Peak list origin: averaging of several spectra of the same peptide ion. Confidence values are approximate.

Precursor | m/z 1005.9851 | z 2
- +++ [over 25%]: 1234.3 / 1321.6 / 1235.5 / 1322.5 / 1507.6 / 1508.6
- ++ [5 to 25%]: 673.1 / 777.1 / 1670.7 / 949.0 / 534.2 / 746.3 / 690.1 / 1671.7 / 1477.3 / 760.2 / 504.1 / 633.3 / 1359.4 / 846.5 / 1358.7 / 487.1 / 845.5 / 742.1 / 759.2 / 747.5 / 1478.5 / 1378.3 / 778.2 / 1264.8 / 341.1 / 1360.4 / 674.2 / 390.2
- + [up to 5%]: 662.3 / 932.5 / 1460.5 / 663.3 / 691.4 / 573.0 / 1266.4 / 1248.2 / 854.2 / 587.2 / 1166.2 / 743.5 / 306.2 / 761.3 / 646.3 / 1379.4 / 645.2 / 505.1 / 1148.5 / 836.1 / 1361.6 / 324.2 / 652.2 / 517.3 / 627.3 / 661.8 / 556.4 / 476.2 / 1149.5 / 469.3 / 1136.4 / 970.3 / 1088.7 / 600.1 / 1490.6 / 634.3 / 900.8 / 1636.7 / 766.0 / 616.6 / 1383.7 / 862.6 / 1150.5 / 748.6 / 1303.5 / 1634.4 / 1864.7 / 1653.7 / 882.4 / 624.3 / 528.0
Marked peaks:
y4 534.2
y5 633.3
y6 746.3
y7 845.5
y10 1234.3
y11 1321.6
y12 1507.6
y13 1670.7
y13 2+ 836.1
y15 2+ 949.0
b3 341.1
b4 504.1
b5 690.1
b6 777.1
b9 1166.2
b12 1477.3
b15 1864.7
y12-NH3 1490.6
b3-NH3 324.2
b4-NH3 487.1
b5-NH3 673.1
b6-H2O 759.2
b6-NH3 760.2
b9-H2O 1148.5
b12-NH3 1460.5
a4 476.2
a5 662.3
a7 846.5
b4 M+1 505.1
y5 M+1 634.3
b5-NH3 M+1 674.2
b6-NH3 M+1 761.3
b6 M+1 778.2
b9-H2O M+1 1149.5
y10 M+1 1235.5
y11 M+1 1322.5
b12 M+1 1478.5
y12 M+1 1508.6
y13 M+1 1671.7
Potential peptides: {"NPEYWSPEYVLVC[+57.0215]NLK": "confident"}
Modified residues: carbamidomethylation on C13; Elemental formula: C93H135N21O27S; Calculated monoisotopic mass: 2009.9557 Da; Share of listed intensity explained: 81%; Source protein: Protein HtrL (htrL, P25666); Taxon: Escherichia coli

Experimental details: Source organism: Escherichia coli. Dissociation method: CID. MS2 resolution: low (0.5 m/z tolerance).